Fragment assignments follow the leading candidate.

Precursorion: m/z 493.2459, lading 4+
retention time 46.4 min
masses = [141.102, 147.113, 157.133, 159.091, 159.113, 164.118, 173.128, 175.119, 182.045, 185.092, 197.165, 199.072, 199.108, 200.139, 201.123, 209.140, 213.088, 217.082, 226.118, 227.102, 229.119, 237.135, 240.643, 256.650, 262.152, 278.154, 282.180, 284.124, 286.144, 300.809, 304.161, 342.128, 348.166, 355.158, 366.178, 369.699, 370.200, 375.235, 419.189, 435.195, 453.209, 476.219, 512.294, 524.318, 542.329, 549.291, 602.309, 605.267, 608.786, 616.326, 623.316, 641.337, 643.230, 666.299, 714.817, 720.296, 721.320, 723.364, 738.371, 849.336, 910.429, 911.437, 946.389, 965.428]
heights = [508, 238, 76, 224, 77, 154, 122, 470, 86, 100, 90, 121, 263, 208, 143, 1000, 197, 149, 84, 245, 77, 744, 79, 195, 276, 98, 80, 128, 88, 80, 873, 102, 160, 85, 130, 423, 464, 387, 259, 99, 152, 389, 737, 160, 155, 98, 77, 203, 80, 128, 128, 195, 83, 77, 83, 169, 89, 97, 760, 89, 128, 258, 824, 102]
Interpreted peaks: 175.119 = y1 | 304.161 = y2 | 419.189 = y3 | 605.267 = y4 | 720.296 = y5 | 849.336 = y6 | 946.389 = y7 | 608.786 = y10^2 | 666.299 = y11^2 | 714.817 = y12^2 | 542.329 = b4 | 282.180 = b2-NH3 | 141.102 = b2-H2O^2 | 524.318 = b4-H2O | 284.124 = internal PDA | 342.128 = internal PED | 159.091 = Imm-W
Top candidate: K[Carbamidomethyl]IKDPDAAKPEDWDER
Estimated probability: 0.30
Other possibilities: [Carbamidomethyl]-KIKDPDAAKPEDWDER [0.25]; KIK[Carbamidomethyl]DPDAAKPEDWDER [0.15]
Same sequence; the site is what is uncertain.
Neutral mass: 1968.954 Da

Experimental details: Sample: Rattus norvegicus. The sample: strain: Sprague-Dawley; material: liver; treatment: none (standard diet alone); dose: 0 mg/kg body weight; medium: standard diet; time: 12 weeks. The digestion used trypsin. Spectra were recorded on Q Exactive using HCD fragmentation.